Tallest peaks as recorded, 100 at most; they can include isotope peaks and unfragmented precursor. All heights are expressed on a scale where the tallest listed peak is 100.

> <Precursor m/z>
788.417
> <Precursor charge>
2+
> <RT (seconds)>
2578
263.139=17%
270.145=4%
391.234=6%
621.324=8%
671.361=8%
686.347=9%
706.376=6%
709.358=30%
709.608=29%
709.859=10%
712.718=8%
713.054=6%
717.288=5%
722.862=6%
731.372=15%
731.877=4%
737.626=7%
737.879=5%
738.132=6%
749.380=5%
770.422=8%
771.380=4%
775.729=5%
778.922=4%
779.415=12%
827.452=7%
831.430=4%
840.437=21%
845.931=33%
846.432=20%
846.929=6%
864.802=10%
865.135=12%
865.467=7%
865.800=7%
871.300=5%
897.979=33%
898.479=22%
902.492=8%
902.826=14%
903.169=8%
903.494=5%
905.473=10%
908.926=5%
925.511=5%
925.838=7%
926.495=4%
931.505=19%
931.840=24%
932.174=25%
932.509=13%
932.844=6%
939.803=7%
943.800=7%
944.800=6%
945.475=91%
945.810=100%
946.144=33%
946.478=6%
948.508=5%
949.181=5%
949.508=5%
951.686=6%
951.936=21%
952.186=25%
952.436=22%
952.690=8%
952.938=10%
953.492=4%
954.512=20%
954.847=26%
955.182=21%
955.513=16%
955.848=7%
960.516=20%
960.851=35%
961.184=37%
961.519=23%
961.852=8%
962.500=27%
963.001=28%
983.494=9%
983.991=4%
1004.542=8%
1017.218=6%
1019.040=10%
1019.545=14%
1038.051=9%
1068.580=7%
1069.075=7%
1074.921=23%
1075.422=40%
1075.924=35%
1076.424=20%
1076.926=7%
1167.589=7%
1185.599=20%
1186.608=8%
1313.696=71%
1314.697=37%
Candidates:
1. DLETIVGVQTEKPF (60%)
Measured neutral mass: 1574.819 Da
Assigned peaks: y2 (263.139); y3 (391.234); y5 (621.324); b6 (671.361); y6-18 (731.372); y6 (749.380); precursor-18^2 (779.415); b8 (827.452); y7-17 (831.430); y8 (905.473); y9 (1004.542); b11-18 (1167.589); b11 (1185.599); b11 M+1 (1186.608); b12 (1313.696); b12 M+1 (1314.697)

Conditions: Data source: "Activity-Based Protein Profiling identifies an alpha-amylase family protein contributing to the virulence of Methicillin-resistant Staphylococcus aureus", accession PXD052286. Species sampled: Staphylococcus aureus. Proteins were subjected to digestion with trypsin. Setup: LTQ Orbitrap, CID.